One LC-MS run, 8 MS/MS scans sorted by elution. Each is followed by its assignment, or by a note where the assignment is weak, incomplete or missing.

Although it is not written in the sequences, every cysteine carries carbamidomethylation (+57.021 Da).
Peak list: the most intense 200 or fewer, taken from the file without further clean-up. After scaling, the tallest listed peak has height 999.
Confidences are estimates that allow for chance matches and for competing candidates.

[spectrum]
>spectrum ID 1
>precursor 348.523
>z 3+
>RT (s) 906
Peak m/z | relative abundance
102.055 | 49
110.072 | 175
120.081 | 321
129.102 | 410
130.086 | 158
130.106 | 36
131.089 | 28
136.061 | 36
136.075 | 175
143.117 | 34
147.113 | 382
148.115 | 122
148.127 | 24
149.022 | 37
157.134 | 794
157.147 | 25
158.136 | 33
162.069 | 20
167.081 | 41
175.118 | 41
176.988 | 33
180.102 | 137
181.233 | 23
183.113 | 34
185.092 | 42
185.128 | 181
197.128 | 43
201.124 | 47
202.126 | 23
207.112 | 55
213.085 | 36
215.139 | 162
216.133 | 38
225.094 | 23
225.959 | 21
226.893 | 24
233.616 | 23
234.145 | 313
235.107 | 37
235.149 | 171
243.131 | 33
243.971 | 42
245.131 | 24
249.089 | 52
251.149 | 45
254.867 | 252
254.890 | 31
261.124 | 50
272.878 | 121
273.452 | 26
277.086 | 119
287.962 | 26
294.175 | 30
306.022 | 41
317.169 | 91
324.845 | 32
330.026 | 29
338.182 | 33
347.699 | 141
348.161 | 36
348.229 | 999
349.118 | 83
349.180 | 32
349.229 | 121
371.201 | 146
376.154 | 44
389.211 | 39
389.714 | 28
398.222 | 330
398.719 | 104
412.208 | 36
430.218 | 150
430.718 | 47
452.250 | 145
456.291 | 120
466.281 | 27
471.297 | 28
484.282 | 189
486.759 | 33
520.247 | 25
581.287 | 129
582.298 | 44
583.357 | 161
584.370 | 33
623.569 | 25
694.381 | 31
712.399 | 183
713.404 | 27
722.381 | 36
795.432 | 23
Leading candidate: ALM(+15.99)EVLHSK - 99%
Protein's organism: Bacillus subtilis
Annotated peaks: y1 +K (147.11), y2 +S (234.15), y3 +H (371.20), y4 +L (484.28), y5 +V (583.36), y6 +E (712.40), y7^2 +M(+15.99) (430.22), y8^2 +L (486.76), y8^3 (324.85), b2 +AL (185.13), y1-H2O (129.10), y1-NH3 (130.09), y2-H2O (216.13), y4-H2O (466.28), y6-H2O (694.38), y7-CH4SO (795.43), y7-CH4SO^2 (398.22), a2 (157.13), internal M(+15.99)E-CO (249.09), internal LH (251.15), internal LM(+15.99) (261.12), internal M(+15.99)E (277.09), internal LHS (338.18), internal M(+15.99)EV (376.15), immonium E (102.06), immonium H (110.07), y1-H2O isotope (130.11), y1-NH3 isotope (131.09), a2 isotope (158.14), y7-CH4SO^2 isotope (398.72), y7^2 isotope (430.72), y6 isotope (713.40)

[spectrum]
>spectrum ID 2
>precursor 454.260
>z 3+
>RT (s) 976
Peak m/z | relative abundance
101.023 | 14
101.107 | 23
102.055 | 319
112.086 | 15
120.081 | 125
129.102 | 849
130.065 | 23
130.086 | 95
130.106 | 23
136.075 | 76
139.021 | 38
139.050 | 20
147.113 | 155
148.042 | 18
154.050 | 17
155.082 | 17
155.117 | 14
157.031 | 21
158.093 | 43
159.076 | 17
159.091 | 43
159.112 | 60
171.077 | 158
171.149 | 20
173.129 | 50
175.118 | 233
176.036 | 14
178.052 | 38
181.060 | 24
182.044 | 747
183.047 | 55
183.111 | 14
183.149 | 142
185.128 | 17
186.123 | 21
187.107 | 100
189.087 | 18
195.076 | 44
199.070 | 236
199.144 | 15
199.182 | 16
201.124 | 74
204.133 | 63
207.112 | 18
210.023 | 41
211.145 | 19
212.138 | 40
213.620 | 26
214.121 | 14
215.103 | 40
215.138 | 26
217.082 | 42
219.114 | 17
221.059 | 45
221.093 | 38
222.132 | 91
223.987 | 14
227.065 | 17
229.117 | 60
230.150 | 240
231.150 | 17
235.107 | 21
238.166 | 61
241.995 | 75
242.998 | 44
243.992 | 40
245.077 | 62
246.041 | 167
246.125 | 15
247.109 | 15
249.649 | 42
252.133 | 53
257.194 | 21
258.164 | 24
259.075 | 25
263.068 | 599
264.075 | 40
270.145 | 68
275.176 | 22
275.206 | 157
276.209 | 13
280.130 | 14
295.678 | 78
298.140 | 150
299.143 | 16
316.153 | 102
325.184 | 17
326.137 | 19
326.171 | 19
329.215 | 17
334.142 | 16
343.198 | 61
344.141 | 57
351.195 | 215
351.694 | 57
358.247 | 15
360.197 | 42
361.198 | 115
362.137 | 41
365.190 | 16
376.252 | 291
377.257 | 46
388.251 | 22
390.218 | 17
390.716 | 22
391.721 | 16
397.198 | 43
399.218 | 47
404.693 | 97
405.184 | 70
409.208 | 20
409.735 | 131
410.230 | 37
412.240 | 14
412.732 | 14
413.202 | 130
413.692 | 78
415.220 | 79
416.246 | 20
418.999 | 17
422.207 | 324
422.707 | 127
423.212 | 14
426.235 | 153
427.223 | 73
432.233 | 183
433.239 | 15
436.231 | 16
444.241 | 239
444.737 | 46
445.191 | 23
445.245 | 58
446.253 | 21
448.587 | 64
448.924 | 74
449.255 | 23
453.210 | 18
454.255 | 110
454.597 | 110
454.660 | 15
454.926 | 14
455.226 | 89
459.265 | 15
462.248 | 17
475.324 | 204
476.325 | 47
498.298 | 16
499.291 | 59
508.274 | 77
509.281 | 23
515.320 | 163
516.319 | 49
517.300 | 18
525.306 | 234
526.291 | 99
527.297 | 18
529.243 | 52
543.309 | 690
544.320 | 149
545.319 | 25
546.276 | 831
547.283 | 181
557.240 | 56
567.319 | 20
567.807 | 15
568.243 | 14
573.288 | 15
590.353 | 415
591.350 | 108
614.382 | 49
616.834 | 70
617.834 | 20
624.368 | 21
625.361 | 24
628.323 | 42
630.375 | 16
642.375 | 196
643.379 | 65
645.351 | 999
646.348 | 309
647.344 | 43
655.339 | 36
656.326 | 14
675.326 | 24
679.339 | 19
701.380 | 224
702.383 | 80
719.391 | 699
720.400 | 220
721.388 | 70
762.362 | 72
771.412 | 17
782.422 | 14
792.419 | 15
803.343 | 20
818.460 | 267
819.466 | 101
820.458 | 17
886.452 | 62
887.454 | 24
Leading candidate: KVDTVVEDVTKK - 99%
Protein's organism: Bacillus subtilis
Annotated peaks: y1 +K (147.11), y2 +K (275.21), y3 +T (376.25), y4 +V (475.32), y4^2 (238.17), y5 +D (590.35), y5^2 (295.68), y6 +E (719.39), y6^2 (360.20), y7 +V (818.46), y7^2 (409.74), y8^2 +V (459.27), y11^2 +VDT (616.83), b3 +KVD (343.20), b4 +T (444.24), b5 +V (543.31), b6 +V (642.38), b7 +E (771.41), b8 +D (886.45), y1-H2O (129.10), y1-NH3 (130.09), y2-H2O (257.19), y3-H2O (358.25), y6-H2O (701.38), y6-H2O^2 (351.20), b2-NH3 (211.15), b3-H2O (325.18), b3-NH3 (326.17), b4-H2O (426.24), b4-NH3 (427.22), b4-H2O^2 (213.62), b5-H2O (525.31), b5-NH3 (526.29), b6-H2O (624.37), b6-NH3 (625.36), a1 (101.11), a4 (416.25), a5 (515.32), a6 (614.38), precursor-NH3^3 (448.59), internal VTK (329.22), internal VDTV (415.22), internal EDVT (445.19), immonium E (102.06), y1-H2O isotope (130.11), b4-H2O^2 isotope (214.12), y2 isotope (276.21), y6-H2O^2 isotope (351.69), y3 isotope (377.26), b4 isotope (445.25), precursor-NH3^3 isotope (448.92), precursor-NH3^3 2nd isotope (449.26), y4 isotope (476.33), a5 isotope (516.32), b5-NH3 isotope (527.30), b6 isotope (643.38), y6-H2O isotope (702.38), y6 isotope (720.40), y7 isotope (819.47), b8 isotope (887.45)

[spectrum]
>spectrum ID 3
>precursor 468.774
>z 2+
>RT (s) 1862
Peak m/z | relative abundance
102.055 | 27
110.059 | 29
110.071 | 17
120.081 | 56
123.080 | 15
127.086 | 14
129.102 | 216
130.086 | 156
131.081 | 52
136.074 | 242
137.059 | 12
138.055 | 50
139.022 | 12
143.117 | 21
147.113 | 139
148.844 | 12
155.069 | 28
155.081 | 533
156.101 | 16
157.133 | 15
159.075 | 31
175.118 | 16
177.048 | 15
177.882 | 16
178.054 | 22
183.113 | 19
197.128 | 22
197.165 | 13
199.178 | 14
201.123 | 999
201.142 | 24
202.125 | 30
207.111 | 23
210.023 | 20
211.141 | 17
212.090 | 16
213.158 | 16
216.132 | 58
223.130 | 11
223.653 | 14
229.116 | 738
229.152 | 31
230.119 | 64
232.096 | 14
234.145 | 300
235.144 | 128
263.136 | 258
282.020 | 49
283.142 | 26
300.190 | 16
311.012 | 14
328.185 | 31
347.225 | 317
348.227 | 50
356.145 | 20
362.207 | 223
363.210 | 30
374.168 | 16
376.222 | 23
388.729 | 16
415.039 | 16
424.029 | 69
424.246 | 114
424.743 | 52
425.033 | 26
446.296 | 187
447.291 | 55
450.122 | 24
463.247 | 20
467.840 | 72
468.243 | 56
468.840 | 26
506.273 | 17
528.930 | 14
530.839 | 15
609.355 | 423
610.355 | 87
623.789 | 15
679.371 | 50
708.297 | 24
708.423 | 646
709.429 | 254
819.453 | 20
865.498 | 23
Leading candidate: (+42.01)-TALYSVIK - 80%; else something else - 20%
Annotated peaks: y1 +K (147.11), y4 +SVI (446.30), y4^2 (223.65), y5 +Y (609.36), b3 +(+42.01)-TAL (328.19), y1-H2O (129.10), y1-NH3 (130.09), y7-NH3^2 (388.73), a3 (300.19), immonium Y (136.07), y5 isotope (610.36)

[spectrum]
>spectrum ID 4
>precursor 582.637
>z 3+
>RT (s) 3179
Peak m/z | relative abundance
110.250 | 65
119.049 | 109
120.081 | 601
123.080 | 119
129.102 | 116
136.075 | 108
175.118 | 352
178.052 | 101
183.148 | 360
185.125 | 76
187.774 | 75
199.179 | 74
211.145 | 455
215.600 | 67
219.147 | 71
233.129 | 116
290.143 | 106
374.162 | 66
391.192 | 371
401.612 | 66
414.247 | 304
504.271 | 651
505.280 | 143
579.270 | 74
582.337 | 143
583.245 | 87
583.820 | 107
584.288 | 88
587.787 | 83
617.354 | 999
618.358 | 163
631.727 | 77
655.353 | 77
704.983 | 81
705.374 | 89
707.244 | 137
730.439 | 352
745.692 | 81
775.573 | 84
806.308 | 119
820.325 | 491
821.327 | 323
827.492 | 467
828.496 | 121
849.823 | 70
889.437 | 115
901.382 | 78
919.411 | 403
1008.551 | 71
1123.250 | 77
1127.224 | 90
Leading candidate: LPSDEYDVPLLITDR - 99%
Protein's organism: Bacillus subtilis
Annotated peaks: y1 +R (175.12), y2 +D (290.14), y3 +T (391.19), y4 +I (504.27), y5 +L (617.35), y6 +L (730.44), y7 +P (827.49), y7^2 (414.25), b2 +LP (211.15), b7 (820.33), b8 +V (919.41), y3-NH3 (374.16), b8-H2O (901.38), a2 (183.15), internal PSDEYD (707.24), immonium Y (136.08), y5 isotope (618.36), b7 isotope (821.33), y7 isotope (828.50)

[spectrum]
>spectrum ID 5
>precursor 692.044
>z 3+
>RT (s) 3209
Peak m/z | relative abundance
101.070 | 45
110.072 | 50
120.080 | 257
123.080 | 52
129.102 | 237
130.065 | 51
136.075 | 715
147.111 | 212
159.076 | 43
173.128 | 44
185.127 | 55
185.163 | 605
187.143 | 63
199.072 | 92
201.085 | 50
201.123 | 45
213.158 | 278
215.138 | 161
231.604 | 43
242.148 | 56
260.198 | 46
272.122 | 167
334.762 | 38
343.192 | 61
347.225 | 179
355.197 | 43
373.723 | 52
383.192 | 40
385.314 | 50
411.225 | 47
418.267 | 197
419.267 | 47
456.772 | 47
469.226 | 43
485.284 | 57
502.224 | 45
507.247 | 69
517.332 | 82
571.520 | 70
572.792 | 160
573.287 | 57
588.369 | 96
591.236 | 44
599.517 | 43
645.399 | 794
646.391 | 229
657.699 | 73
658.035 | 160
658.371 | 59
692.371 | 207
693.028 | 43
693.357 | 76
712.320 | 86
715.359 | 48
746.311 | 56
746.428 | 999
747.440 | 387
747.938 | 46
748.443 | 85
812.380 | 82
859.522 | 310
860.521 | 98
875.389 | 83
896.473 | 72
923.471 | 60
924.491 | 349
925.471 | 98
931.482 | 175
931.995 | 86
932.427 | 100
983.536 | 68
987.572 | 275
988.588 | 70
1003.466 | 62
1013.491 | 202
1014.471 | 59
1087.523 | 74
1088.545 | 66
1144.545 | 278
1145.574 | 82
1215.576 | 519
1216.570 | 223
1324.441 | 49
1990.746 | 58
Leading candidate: VIASTHSDLYGALTGAVASLK - 99%
Protein's organism: Bacillus subtilis
Annotated peaks: y1 +K (147.11), y2 +L (260.20), y3 +S (347.23), y4 +A (418.27), y5 +V (517.33), y6 +A (588.37), y7 +G (645.40), y8 +T (746.43), y8^2 (373.72), y9 +L (859.52), y11 +GA (987.57), y19^2 (931.48), b2 +VI (213.16), b9 (924.49), b10 +Y (1087.52), b11 +G (1144.55), b11^2 (572.79), b12 +A (1215.58), b14^2 +LT (715.36), y1-H2O (129.10), y4-NH3^2 (201.12), y10-H2O^2 (456.77), y11-H2O^2 (485.28), a2 (185.16), a9 (896.47), internal AS (159.08), internal IA (185.13), internal LT-CO (187.14), internal LT (215.14), internal GAL (242.15), immonium H (110.07), immonium Y (136.08), y4 isotope (419.27), y9 isotope (860.52), b12 isotope (1216.57)

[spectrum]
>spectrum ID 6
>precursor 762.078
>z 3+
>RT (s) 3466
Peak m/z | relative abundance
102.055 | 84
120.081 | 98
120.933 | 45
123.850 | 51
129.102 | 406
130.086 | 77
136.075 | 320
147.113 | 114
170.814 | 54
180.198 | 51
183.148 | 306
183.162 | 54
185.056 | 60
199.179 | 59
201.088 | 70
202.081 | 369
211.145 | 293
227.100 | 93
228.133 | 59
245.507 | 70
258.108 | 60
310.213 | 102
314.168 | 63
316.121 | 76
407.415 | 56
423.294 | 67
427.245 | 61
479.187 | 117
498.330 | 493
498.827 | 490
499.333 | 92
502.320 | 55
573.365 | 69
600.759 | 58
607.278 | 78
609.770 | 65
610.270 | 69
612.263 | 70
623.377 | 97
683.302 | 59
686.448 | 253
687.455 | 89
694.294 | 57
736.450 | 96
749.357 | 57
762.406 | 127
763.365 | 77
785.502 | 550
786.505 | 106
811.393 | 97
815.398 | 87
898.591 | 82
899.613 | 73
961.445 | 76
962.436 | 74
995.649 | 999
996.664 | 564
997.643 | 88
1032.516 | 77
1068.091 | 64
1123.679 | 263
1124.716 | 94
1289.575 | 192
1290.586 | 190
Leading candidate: SNNYKPEQAEGAPLVIAEILK - 99%
Protein's organism: Bacillus subtilis
Annotated peaks: y1 +K (147.11), y4 +EIL (502.32), y5 +A (573.37), y6 +I (686.45), y7 +V (785.50), y8 +L (898.59), y9 +P (995.65), y9^2 (498.33), b2 +SN (202.08), b3 +N (316.12), b4 +Y (479.19), b5 +K (607.28), b8 +PEQ (961.45), b11^2 +AEG (609.77), b12 +A (1289.58), y1-H2O (129.10), y1-NH3 (130.09), b2-NH3 (185.06), b11-H2O^2 (600.76), internal PL-CO (183.15), internal AE (201.09), internal PL (211.15), internal PE (227.10), internal EQ (258.11), internal PLV (310.21), internal IAE (314.17), internal PLVI (423.29), internal PEQAEG (612.26), internal PLVIAE (623.38), immonium E (102.06), immonium Y (136.08), b11^2 isotope (610.27), y6 isotope (687.46), y7 isotope (786.51), b12 isotope (1290.59)

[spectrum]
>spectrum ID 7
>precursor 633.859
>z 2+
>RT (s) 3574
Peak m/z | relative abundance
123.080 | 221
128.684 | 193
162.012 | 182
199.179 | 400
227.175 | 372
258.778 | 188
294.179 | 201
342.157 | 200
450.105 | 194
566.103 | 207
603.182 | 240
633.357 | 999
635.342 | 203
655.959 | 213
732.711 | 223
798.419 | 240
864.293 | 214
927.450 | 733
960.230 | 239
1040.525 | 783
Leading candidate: LLLETFVFER - 90%
Protein's organism: Bacillus subtilis
Annotated peaks: y6 (798.42), y7 +E (927.45), y8 +L (1040.53), b2 +LL (227.18), a2 (199.18)

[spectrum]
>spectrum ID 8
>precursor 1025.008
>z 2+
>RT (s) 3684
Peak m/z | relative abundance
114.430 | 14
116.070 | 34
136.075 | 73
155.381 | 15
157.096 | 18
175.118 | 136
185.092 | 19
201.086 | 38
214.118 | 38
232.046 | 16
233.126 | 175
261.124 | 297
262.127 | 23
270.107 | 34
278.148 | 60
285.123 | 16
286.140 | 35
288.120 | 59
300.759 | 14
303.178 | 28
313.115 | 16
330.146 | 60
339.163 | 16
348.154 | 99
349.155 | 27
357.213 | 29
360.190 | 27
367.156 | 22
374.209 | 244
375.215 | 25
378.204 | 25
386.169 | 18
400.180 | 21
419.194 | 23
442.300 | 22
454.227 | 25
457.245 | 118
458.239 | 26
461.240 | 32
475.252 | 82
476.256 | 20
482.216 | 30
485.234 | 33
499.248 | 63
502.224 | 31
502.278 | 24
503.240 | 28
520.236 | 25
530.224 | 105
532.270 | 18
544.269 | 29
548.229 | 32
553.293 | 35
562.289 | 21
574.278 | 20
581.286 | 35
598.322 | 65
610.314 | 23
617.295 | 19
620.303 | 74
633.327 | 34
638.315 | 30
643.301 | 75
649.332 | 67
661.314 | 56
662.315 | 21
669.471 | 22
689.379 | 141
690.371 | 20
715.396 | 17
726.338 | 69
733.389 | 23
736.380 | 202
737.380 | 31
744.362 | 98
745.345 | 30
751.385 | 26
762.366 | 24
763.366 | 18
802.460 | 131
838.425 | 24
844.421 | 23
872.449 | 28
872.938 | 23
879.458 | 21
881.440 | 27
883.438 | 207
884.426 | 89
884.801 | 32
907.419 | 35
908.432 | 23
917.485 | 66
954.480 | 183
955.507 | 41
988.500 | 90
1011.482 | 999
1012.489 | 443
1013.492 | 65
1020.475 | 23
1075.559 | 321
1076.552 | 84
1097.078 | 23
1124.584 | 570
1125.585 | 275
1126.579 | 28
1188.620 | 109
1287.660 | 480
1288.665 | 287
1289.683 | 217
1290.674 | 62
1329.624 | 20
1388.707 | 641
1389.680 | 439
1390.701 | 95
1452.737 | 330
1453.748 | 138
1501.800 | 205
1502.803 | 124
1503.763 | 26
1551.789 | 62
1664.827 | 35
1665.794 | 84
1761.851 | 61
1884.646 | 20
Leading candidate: EASPYLTYLGAFSFQAQR - 99%
Annotated peaks: y1 +R (175.12), y2 +Q (303.18), y3 +A (374.21), y4 +Q (502.28), y5 +F (649.33), y6 +S (736.38), y7 +F (883.44), y8 +A (954.48), y9 +G (1011.48), y10 +L (1124.58), y11 +Y (1287.66), y12 +T (1388.71), y13 +L (1501.80), y13^2 (751.39), y14 +Y (1664.83), y15^2 +P (881.44), b2 +EA (201.09), b3 +S (288.12), b5 +PY (548.23), b6 +L (661.31), b7 +T (762.37), y15-H2O^2 (872.45), y15-NH3^2 (872.94), b3-H2O (270.11), b4-H2O (367.16), b5-H2O (530.22), b6-H2O (643.30), b7-H2O (744.36), b8-H2O (907.42), a5 (520.24), internal SP-CO (157.10), internal SP (185.09), internal PY-CO (233.13), internal PY (261.12), internal SPY-H2O (330.15), internal SPY (348.15), internal YLT-H2O (360.19), internal YLT (378.20), internal ASPY (419.19), internal SPYL (461.24), internal PYLT (475.25), internal PYLTY (638.32), immonium Y (136.08), internal PY isotope (262.13), internal SPY isotope (349.16), y3 isotope (375.22), internal PYLT isotope (476.26), b6 isotope (662.32), y6 isotope (737.38), b7 isotope (763.37), y9 isotope (1012.49), y9 2nd isotope (1013.49), y10 isotope (1125.59), y10 2nd isotope (1126.58), y11 isotope (1288.67), y13 isotope (1502.80)
Probable second peptide in the scan: LGDVNVYTISADLPFAQAR, 2+, precursor 1025.53. Ions: b3 (286.14), b5 (499.25), y8 (917.49), y12 (1289.68), y13 (1452.74)

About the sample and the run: In terms of species, the sample is from Bacillus subtilis. Cell pellets lysed in urea/CTAB buffer, proteins embedded in photopolymerised polyacrylamide plugs, reduced, alkylated, in-gel trypsin digestion; nanoLC C18 (nanoACQUITY) coupled to Q Exactive Plus, positive mode, top-10 data-dependent HCD. The sample: strain: NCIB3610. The digesting enzyme was trypsin.